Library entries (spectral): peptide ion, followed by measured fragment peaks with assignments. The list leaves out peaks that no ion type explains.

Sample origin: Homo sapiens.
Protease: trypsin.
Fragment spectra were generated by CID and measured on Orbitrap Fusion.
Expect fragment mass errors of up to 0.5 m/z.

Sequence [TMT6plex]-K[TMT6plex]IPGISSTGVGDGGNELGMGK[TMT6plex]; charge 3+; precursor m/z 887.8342
433.28 15 y2
587.36 12 b1
621.41 62 y4 or b8^2
650.66 43 b9^2
700.11 55 b10^2 or b2
728.26 12 b11^2
786.04 100 b12^2
842.81 14 b14^2
847.93 7 y16^2
863.42 14 y6
864.42 7 y6 iso1
899.97 11 b15^2
949.47 17 b5-H2O
950.32 19 b5-NH3
964.03 47 b16^2
967.43 9 b5
977.28 8 y7
981.39 13 y19^2
1021.10 40 b17^2
1049.85 15 b18^2
1091.22 27 y9
1092.09 15 y9 iso1
1115.19 35 b19^2
1206.35 7 y10
1242.61 7 b8
1263.33 26 y11
1264.35 8 y11 iso1
1398.80 10 b10
Match probability: 0.99

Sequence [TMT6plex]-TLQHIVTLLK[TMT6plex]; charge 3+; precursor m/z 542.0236
355.28 63 b4^2
376.30 50 y1
377.45 3 y1 iso1
411.81 100 b5^2
458.29 7 y6^2
461.38 70 b6^2
471.40 13 y2-H2O
489.35 66 y2
502.88 93 b7-H2O^2
511.86 51 b7^2
554.28 3 b3-H2O
568.24 26 b8^2
602.37 20 y3
625.00 32 b9^2
703.35 51 y4
704.16 6 y4 iso1
709.40 23 b4
710.47 5 b4 iso1
Match probability: 0.99

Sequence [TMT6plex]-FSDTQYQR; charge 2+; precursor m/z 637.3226
377.25 6 b1
466.18 3 y3
579.27 75 b3
580.32 12 b3 iso1
628.62 26 parent-H2O^2
680.26 6 b4
695.40 100 y5
808.41 22 b5
897.49 14 y7
971.20 12 b6
Match probability: 0.99

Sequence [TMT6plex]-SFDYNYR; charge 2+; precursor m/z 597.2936
317.41 4 b1
321.32 3 y2-NH3
338.31 3 y2
435.30 2 y3-NH3
464.46 5 b2
561.48 2 b3-H2O
579.49 100 b3
588.55 14 parent-H2O^2
615.56 91 y4
742.28 9 b4
856.55 24 b5
Match probability: 0.99